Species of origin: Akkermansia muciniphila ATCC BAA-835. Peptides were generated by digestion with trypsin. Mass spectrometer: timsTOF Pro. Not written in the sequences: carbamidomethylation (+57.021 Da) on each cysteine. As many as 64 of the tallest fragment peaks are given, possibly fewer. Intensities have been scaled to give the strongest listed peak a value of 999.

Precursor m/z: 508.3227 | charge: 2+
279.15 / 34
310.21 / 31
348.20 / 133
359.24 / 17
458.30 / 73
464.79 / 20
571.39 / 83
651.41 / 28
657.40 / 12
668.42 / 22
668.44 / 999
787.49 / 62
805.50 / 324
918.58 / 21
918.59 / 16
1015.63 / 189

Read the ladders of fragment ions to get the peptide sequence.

Since the precursor at m/z 508.3227 has charge 2+, its neutral mass is 1014.631 Da.

y series from the C-terminal end, starting value H2O + H+ (19.018):
y ion 359.24: +340.22 = an unread stretch
y ion 458.30: +99.06 = V
y ion 571.39: +113.09 = L/I
y ion 668.44: +97.05 = P
y ion 805.50: +137.06 = H
y ion 918.59: +113.09 = L/I
Delta mass, final y ion to intact peptide (MH+): 97.05 = P

b ions, from the N-terminus, starting at a proton (1.007):
b ion 348.20: +347.19 = an unread stretch
b ion 657.40: +309.20 = an unread stretch
Spacing between the final b ion and MH+ minus water: 340.23 = an unread stretch

The steps fix PLHPLV{340.22}, where a mass stands for residues that they leave open. Read L as L or I.

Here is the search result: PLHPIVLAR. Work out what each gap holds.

Gap 340.22 -> LAR (340.222)
The peptide's calculated mass is 1014.634 Da.

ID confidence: 99%
Peak annotations:
359.24  y3
458.30  y4
571.39  y5
668.44  y6
805.50  y7
918.59  y8
348.20  b3
657.40  b6
651.41  y6-NH3
1015.63  p
310.21  int. PIV